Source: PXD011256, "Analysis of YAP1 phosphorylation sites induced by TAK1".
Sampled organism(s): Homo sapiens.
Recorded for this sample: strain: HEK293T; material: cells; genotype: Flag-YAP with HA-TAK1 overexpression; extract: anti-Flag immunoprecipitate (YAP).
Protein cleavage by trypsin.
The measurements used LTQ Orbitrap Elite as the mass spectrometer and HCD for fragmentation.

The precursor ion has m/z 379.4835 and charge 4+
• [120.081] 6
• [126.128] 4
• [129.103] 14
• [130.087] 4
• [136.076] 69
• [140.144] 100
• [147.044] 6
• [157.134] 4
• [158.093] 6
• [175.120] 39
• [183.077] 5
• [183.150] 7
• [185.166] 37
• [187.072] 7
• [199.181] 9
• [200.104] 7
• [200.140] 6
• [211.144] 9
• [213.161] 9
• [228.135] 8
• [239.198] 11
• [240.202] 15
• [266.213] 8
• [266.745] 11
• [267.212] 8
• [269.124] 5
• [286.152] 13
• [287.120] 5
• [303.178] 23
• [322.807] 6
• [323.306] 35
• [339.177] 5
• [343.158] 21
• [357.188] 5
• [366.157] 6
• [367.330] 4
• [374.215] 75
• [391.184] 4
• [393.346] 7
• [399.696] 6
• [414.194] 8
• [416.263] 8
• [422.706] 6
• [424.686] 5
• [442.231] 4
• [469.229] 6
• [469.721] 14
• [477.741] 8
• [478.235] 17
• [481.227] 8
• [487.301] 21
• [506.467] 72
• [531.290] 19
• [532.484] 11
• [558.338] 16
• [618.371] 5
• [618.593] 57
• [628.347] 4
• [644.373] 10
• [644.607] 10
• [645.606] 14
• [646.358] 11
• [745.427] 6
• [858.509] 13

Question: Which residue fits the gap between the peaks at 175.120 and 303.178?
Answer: The spacing of 128.058 matches glutamine (Q), whose residue mass is 128.059.

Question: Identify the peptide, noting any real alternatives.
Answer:
1. IVGSKPLYVALAQR [firm]

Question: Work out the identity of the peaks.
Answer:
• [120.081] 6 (none)
• [126.128] 4 (none)
• [129.103] 14 (none)
• [130.087] 4 (none)
• [136.076] 69 (imm Y)
• [140.144] 100 (none)
• [147.044] 6 (none)
• [157.134] 4 (none)
• [158.093] 6 (y1-NH3)
• [175.120] 39 (y1)
• [183.077] 5 (none)
• [183.150] 7 (none)
• [185.166] 37 (a2)
• [187.072] 7 (none)
• [199.181] 9 (none)
• [200.104] 7 (none)
• [200.140] 6 (none)
• [211.144] 9 (none)
• [213.161] 9 (b2)
• [228.135] 8 (none)
• [239.198] 11 (none)
• [240.202] 15 (none)
• [266.213] 8 (none)
• [266.745] 11 (none)
• [267.212] 8 (none)
• [269.124] 5 (none)
• [286.152] 13 (y2-NH3)
• [287.120] 5 (none)
• [303.178] 23 (y2)
• [322.807] 6 (none)
• [323.306] 35 (none)
• [339.177] 5 (none)
• [343.158] 21 (none)
• [357.188] 5 (y3-NH3)
• [366.157] 6 (none)
• [367.330] 4 (none)
• [374.215] 75 (y3)
• [391.184] 4 (none)
• [393.346] 7 (none)
• [399.696] 6 (none)
• [414.194] 8 (none)
• [416.263] 8 (none)
• [422.706] 6 (none)
• [424.686] 5 (none)
• [442.231] 4 (none)
• [469.229] 6 (none)
• [469.721] 14 (none)
• [477.741] 8 (none)
• [478.235] 17 (none)
• [481.227] 8 (none)
• [487.301] 21 (y4)
• [506.467] 72 (none)
• [531.290] 19 (none)
• [532.484] 11 (none)
• [558.338] 16 (y5)
• [618.371] 5 (none)
• [618.593] 57 (none)
• [628.347] 4 (none)
• [644.373] 10 (none)
• [644.607] 10 (none)
• [645.606] 14 (none)
• [646.358] 11 (none)
• [745.427] 6 (none)
• [858.509] 13 (b8)

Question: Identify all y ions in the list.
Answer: y1, y2, y3, y4 and y5.

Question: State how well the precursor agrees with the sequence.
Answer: The calculated value is m/z 379.4818, and the resulting error is +4.5 ppm.